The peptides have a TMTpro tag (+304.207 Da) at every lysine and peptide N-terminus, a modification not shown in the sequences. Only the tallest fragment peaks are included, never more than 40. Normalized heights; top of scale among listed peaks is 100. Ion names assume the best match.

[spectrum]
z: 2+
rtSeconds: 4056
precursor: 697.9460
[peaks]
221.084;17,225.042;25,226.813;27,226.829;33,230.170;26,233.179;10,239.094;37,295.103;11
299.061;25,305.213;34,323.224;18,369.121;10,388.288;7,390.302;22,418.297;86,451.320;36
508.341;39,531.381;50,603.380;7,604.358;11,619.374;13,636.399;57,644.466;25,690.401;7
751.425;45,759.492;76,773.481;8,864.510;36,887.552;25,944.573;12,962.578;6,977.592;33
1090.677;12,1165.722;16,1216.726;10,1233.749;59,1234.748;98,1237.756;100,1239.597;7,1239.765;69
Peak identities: 451.320 y1, 508.341 y2, 636.399 y3, 751.425 y4, 864.510 y5, 977.592 y6, 418.297 b1, 531.381 b2, 644.466 b3, 759.492 b4, 887.552 b5, 944.573 b6, 619.374 y3-NH3, 390.302 a1, 305.213 cleaved tag
Peptide matches:
#1 LLLDQGK (prob. 99%)
Calculated mass: 1393.8790 Da | Bond coverage: 6 of 6 | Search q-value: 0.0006 | Protein's organism: Bdellovibrio bacteriovorus | Observed mass: 1393.877 Da | Stretches of unproven order: none

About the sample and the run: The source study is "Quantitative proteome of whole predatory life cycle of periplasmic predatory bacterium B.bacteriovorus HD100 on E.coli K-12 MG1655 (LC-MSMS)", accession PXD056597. The sample analysed here came from Bdellovibrio bacteriovorus HD100. Conditions of this sample: strain: HD100 and K-12 MG1655; material: cell pellet; genotype: wild type; medium: Ca/HEPES buffer. Enzymatic digestion was performed using trypsin. Mass spectrometer used: Orbitrap Fusion Lumos.